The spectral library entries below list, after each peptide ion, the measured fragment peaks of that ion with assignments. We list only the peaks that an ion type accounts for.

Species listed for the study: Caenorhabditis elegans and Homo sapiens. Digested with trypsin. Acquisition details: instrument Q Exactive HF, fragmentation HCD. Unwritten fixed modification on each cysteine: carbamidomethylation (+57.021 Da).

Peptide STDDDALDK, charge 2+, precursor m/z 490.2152
74.061	19	T immonium
84.081	31	K-NH3 immonium
86.097	94	L/I immonium
129.102	74	y1-H2O
130.087	32	y1-NH3
147.113	100	y1
161.092	75	a2
171.076	31	b2-H2O
189.087	46	b2
262.140	54	y2
346.089	26	internal-DDD
375.225	23	y3
417.125	28	internal-DDDA
446.266	27	y4
561.289	16	y5
676.315	19	y6
791.342	44	y7
Chance of being right: 0.99

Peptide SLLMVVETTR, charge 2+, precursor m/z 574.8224
84.045	6	E-H2O immonium
86.097	100	L/I immonium
102.055	5	E immonium
173.129	76	a2
175.119	21	y1
183.112	5	b2-H2O
199.180	10	internal-LL-CO
201.123	80	b2
217.136	18	internal-LM-CO
227.175	6	internal-LL
245.131	14	internal-LM
314.208	33	b3
377.213	9	y3
506.258	14	y4
605.326	40	y5
704.394	46	y6
835.436	44	y7
948.522	28	y8
Chance of being right: 0.99

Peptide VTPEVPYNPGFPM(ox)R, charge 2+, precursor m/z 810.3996
136.076	13	Y immonium
173.129	16	a2
175.119	8	y1
201.124	20	b2
298.176	16	b3
326.171	76	internal-PEV
328.151	11	internal-TPE
355.209	6	y3-CH4SO
375.165	16	internal-PYN
419.207	9	y3
427.219	16	b4
547.760	12	y9²⁺
656.352	23	y6-CH4SO
720.352	22	y6
770.398	6	y7-CH4SO
834.394	7	y7
1030.512	100	y9-CH4SO
1094.510	71	y9
Chance of being right: 0.99

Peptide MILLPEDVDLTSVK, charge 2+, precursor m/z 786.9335
147.113	3	y1
199.108	3	internal-PE-CO
199.181	8	internal-IL-CO
217.137	60	a2
227.103	5	internal-PE
227.175	9	internal-IL
245.132	100	b2
333.215	3	y3
340.204	2	b3-H2O
340.259	2	internal-ILL
342.130	9	internal-PED
358.216	51	b3
434.261	8	y4
441.198	7	internal-PEDV
547.345	9	y5
551.785	15	y10²⁺
556.225	12	internal-PEDVD
662.375	5	y6
669.310	5	internal-PEDVDL
761.445	4	y7
876.468	7	y8
1005.518	4	y9
1084.552	3	y10-H2O
1102.563	51	y10
1215.649	7	y11
1328.732	5	y12
Chance of being right: 0.99